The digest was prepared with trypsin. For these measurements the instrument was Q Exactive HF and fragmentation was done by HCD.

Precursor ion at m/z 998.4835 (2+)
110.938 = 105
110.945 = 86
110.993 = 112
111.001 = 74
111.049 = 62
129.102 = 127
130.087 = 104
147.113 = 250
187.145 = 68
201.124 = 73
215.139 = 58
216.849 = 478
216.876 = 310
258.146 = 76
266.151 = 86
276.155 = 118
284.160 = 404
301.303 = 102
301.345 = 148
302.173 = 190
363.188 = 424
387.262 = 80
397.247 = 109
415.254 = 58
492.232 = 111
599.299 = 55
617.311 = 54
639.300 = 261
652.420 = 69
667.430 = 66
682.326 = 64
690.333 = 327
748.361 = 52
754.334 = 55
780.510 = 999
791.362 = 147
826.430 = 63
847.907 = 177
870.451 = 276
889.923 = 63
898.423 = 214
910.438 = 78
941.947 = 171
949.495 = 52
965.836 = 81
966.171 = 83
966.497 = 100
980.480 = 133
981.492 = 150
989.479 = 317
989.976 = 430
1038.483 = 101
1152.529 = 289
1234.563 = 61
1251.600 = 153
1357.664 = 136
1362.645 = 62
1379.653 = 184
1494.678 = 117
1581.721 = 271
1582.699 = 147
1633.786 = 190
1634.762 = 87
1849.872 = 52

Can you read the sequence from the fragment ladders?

Converting the precursor at m/z 998.4835 (2+) to neutral mass gives 1994.952 Da.

We read the y series from the C-terminus, starting from water plus a proton (19.018):
y1 147.113: +128.095 = K
y2 276.155: +129.042 = E
y3 363.188: +87.033 = S
y4 492.232: +129.044 = E
y5 639.300: +147.068 = F
y6 754.334: +115.034 = D
y7 910.438: +156.104 = R
y8 1038.483: +128.045 = Q
y9 1152.529: +114.046 = N
y10 1251.600: +99.071 = V
y11 1379.653: +128.053 = Q
y12 1494.678: +115.025 = D
y13 1581.721: +87.043 = S
Step from the last y ion to MH+: 414.24 = an unread stretch

Reading the b ions from the N-terminus, with a proton (1.007) as the start:
b2 201.124: +200.117 = a gap consistent with L/I + S, or T + V
b3 302.173: +101.049 = T
b4 415.254: +113.081 = L/I
b6 617.311: +202.057 = a gap consistent with D + S
b? 1357.664: +740.353 = an unread stretch
b? 1633.786: +276.122 = a gap consistent with E + F
b? 1849.872: +216.086 = a gap consistent with C + L/I, or D + T, or E + S
Last b ion to whole peptide (MH+, less water): 128.08 = K

Result: [gap 200.117]TLSDQVNQRDFESEK, incomplete where a mass is shown. Read L as L or I.

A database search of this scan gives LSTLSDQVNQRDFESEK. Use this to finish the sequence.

200.117: LS, 200.116 by calculation
Calculated mass 1994.955 Da; observed 1994.952 Da.

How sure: 0.99
Fragment annotation: 147.113 is y1; 276.155 is y2; 363.188 is y3; 492.232 is y4; 639.300 is y5; 754.334 is y6; 910.438 is y7; 1038.483 is y8; 1152.529 is y9; 1251.600 is y10; 1379.653 is y11; 690.333 is y11^2+; 1494.678 is y12; 1581.721 is y13; 791.362 is y13^2+; 847.907 is y14^2+; 898.423 is y15^2+; 941.947 is y16^2+; 201.124 is b2; 302.173 is b3; 415.254 is b4; 617.311 is b6; 1357.664 is b12; 1633.786 is b14; 1849.872 is b16; 129.102 is y1-18; 130.087 is y1-17; 258.146 is y2-18; 1234.563 is y10-17; 1362.645 is y11-17; 889.923 is y15-17^2+; 284.160 is b3-18; 397.247 is b4-18; 599.299 is b6-18; 826.430 is b8-18; 387.262 is a4; 989.479 is parent-18^2+; 989.976 is parent-17^2+; 187.145 is internal TL-28; 215.139 is internal TL